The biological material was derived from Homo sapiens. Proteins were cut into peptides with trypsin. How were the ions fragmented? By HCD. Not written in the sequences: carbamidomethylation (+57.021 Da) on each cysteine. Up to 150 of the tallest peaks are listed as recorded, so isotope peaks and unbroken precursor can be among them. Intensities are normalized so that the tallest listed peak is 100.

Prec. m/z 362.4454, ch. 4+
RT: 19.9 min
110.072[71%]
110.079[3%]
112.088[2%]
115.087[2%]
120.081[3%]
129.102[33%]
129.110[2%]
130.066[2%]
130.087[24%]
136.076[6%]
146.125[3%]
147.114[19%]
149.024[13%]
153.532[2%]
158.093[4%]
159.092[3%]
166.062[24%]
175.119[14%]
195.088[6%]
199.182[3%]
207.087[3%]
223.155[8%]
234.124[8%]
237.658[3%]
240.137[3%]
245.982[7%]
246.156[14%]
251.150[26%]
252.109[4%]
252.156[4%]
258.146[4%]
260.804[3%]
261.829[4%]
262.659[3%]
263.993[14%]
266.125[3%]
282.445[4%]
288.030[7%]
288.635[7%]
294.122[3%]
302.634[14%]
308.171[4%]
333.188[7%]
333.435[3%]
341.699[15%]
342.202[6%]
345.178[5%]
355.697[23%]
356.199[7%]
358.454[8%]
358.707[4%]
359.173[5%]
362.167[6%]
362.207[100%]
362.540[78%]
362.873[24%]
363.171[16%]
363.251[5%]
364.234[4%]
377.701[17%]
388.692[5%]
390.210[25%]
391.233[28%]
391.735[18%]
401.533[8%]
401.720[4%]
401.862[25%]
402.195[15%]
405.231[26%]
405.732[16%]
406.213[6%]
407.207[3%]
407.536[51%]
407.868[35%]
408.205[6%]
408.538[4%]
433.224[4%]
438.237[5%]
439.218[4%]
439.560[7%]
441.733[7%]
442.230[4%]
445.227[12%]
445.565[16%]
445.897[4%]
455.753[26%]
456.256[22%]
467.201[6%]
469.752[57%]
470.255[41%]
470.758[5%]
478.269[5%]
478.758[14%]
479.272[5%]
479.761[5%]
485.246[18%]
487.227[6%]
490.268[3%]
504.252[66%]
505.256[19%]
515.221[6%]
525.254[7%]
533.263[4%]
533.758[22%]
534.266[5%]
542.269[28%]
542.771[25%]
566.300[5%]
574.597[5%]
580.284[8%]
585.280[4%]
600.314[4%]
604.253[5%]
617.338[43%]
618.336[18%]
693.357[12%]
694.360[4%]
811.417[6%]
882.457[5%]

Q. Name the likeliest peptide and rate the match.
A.
  LIHNSAGHLNGSAR: 0.99

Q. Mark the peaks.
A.
| m/z | ion |
|---|---|
| 110.07 | imm(H) |
| 112.09 | imm(R-NH3) |
| 158.09 | y1-NH3 |
| 175.12 | y1 |
| 195.09 | internal-GH |
| 199.18 | a2 |
| 223.16 | internal-IH-CO |
| 246.16 | y2 |
| 251.15 | internal-IH |
| 252.11 | internal-HN |
| 252.16 | internal-IH 13C |
| 266.13 | internal-AGH |
| 308.17 | internal-GHL |
| 333.19 | y3 |
| 364.23 | b3 |
| 377.70 | y7++ |
| 390.21 | y4 |
| 406.21 | y8++ |
| 407.21 | b8-NH3++ |
| 407.54 | y12+++ |
| 407.87 | y12+++ 13C |
| 408.21 | y12+++ 13C2 |
| 408.54 | y12+++ 13C3 |
| 441.73 | y9++ |
| 442.23 | y9++ 13C |
| 445.23 | y13+++ |
| 445.57 | y13+++ 13C |
| 445.90 | y13+++ 13C2 |
| 485.25 | y10++ |
| 487.23 | y5-NH3 |
| 504.25 | y5 |
| 505.26 | y5 13C |
| 533.26 | y11-H2O++ |
| 533.76 | y11-NH3++ |
| 542.27 | y11++ |
| 542.77 | y11++ 13C |
| 600.31 | y6-NH3 |
| 617.34 | y6 |
| 618.34 | y6 13C |
| 811.42 | y8 |
| 882.46 | y9 |

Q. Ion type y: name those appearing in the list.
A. y1, y2, y3, y4, y5, y6, y7, y8, y9, y10, y11, y12 and y13.

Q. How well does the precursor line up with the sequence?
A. The theoretical value, m/z 362.4445, yields a relative error of +2.6 ppm.